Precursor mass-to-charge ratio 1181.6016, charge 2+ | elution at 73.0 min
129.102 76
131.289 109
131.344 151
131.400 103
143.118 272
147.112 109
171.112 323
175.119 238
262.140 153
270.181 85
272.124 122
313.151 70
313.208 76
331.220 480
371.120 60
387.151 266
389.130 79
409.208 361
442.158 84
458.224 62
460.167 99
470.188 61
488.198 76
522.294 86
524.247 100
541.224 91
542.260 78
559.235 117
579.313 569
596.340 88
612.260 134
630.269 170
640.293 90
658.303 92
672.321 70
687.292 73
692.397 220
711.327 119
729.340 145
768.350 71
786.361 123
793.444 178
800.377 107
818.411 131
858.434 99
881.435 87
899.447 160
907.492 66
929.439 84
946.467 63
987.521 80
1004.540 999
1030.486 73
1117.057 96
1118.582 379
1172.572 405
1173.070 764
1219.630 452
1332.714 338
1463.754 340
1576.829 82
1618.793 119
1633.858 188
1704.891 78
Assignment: AVVGDDTAGLMLTNPNTLGIFDK
ID confidence: very high
Modified residues: none
Precursor error: +0.0 ppm
Explained intensity: 62%
Bond coverage: 18 of 22
Observed mass: 2361.189 Da
Peak identities: 129.102 [y1-H2O+] | 143.118 [a2+] | 147.112 [y1+] | 171.112 [b2+] | 262.140 [y2+] | 270.181 [b3+] | 272.124 [int VGD] | 313.151 [int TNP] | 387.151 [int VGDD] | 389.130 [int GDDT] | 409.208 [y3+] | 522.294 [y4+] | 579.313 [y5+] | 596.340 [int PNTLGI] | 640.293 [b7-H2O+] | 658.303 [b7+] | 692.397 [y6+] | 711.327 [b8-H2O+] | 729.340 [b8+] | 768.350 [b9-H2O+] | 786.361 [b9+] | 793.444 [y7+] | 881.435 [b10-H2O+] | 899.447 [b10+] | 907.492 [y8+] | 987.521 [y9-NH3+] | 1004.540 [y9+] | 1030.486 [b11+] | 1118.582 [y10+] | 1219.630 [y11+] | 1332.714 [y12+] | 1463.754 [y13+] | 1576.829 [y14+] | 1633.858 [y15+] | 1704.891 [y16+]

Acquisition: The digestion used trypsin. Recorded with HCD fragmentation (instrument: Orbitrap Exploris 480).